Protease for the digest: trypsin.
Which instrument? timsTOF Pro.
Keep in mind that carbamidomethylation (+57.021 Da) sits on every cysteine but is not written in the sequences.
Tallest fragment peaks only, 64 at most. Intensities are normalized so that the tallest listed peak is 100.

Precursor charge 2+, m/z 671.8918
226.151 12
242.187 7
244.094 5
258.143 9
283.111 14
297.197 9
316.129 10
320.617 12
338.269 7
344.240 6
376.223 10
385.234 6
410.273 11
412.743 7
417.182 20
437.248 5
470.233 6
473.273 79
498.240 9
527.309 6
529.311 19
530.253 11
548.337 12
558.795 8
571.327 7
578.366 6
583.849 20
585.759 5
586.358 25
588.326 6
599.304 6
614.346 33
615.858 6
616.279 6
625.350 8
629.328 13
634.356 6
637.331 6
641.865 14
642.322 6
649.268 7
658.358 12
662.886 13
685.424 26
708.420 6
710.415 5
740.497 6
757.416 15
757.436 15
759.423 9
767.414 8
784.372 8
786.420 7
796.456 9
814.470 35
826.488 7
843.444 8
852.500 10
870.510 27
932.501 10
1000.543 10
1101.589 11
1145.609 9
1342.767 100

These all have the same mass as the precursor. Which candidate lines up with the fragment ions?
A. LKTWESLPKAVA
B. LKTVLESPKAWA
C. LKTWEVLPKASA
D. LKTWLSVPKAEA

Candidate C.

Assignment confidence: 99%
Fragment assignments: {"y4": 376.223, "y5": 473.273, "y6": 586.358, "y7": 685.424, "y8": 814.470, "y9": 1000.543, "y10": 1101.589, "b2": 242.187, "b4": 529.311, "b5": 658.358, "b6": 757.416, "b7": 870.510, "b9^2+": 548.337, "b10^2+": 583.849, "y8-18": 796.456, "b7-18": 852.500, "precursor-18^2+": 662.886, "precursor": 1342.767, "internal-WE": 316.129}